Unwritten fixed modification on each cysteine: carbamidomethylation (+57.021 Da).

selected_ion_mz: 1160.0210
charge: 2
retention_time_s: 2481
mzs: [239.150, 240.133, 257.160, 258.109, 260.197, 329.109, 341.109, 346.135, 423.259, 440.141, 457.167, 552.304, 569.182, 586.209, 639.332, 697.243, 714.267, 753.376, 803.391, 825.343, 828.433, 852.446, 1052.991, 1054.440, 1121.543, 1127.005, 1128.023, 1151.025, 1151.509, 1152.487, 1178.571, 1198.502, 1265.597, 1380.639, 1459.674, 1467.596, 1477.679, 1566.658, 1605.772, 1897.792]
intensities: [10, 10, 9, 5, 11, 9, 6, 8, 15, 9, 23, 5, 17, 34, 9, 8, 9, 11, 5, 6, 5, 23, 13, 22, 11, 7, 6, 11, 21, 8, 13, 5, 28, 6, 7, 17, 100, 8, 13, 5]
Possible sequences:
#1 (+42.01)-GDNQEQKPDSGPGDVNSEYIK 99%
Mods: acetylation on the N-terminus; Formula: C96H147N27O40; Calculated mass: 2318.0299 Da; Precursor error: -1.0 ppm; Intensity explained: 87%; Cleavages seen: 15 of 20; Species: Nasonia vitripennis; Observed mass: 2318.027 Da; Order not shown by the fragments: G1-D2, P8-D9, P12-D14, I20-K21
Labelled peaks: 257.160 -> int(QK), 258.109 -> int(QE), 260.197 -> y2, 329.109 -> b3, 423.259 -> y3, 440.141 -> b4-NH3, 457.167 -> b4, 552.304 -> y4, 569.182 -> b5-NH3, 586.209 -> b5, 639.332 -> y5, 697.243 -> b6-NH3, 714.267 -> b6, 753.376 -> y6, 803.391 -> y15^2, 825.343 -> b7-NH3, 852.446 -> y7, 1052.991 -> y19^2, 1054.440 -> b9, 1121.543 -> y10, 1151.025 -> p-H2O^2, 1151.509 -> p-NH3^2, 1178.571 -> y11, 1198.502 -> b11, 1265.597 -> y12, 1459.674 -> y14-H2O, 1467.596 -> b14, 1477.679 -> y14, 1566.658 -> b15, 1605.772 -> y15

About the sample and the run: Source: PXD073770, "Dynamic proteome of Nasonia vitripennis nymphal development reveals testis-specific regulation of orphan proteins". Sample species: Nasonia vitripennis. Protein digestion was performed with trypsin. MS/MS acquired on Q Exactive HF.